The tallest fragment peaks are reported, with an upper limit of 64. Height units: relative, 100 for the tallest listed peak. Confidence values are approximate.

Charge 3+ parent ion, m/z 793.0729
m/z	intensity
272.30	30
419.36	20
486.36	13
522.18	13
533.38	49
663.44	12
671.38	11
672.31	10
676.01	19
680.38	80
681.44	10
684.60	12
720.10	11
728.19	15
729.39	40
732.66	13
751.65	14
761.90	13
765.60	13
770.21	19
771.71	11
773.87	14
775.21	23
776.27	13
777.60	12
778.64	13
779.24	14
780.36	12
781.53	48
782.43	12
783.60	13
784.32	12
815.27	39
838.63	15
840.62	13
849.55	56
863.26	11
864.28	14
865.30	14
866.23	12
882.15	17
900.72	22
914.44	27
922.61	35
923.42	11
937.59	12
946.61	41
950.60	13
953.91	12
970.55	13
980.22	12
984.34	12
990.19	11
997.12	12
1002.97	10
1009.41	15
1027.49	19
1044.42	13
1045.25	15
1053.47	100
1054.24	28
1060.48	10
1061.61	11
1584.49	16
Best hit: GSLDIESIVLDEALELFNM[Oxidation]PR, 0.99
Molecular formula: C104H169N25O36S
Calculated monoisotopic mass: 2376.1883 Da
Mass error: +3.6 ppm
Explained intensity: 54%
Backbone bonds with an ion: 13 of 20
Observed mass: 2376.197 Da
What each peak is:
272.30,y(2)
419.36,y(3)
533.38,y(4)
680.38,y(5)
922.61,y(7)
676.01,y(11)++
732.66,y(12)++
781.53,y(13)++
838.63,y(14)++
882.15,y(15)++
946.61,y(16)++
1002.97,y(17)++
1060.48,y(18)++
486.36,b(5)
815.27,b(8)
914.44,b(9)
1027.49,b(10)
849.55,b(16)++
980.22,b(18)++
1053.47,b(19)++
840.62,b(16)-H2O++
681.44,y(5) isotope
923.42,y(7) isotope

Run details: Organisms in this study: Bathymodiolus thermophilus and Bathymodiolus azoricus. Sample details: material: gill tissue. The protease here was trypsin. Low-resolution MS/MS; allow 0.5 m/z on fragment masses.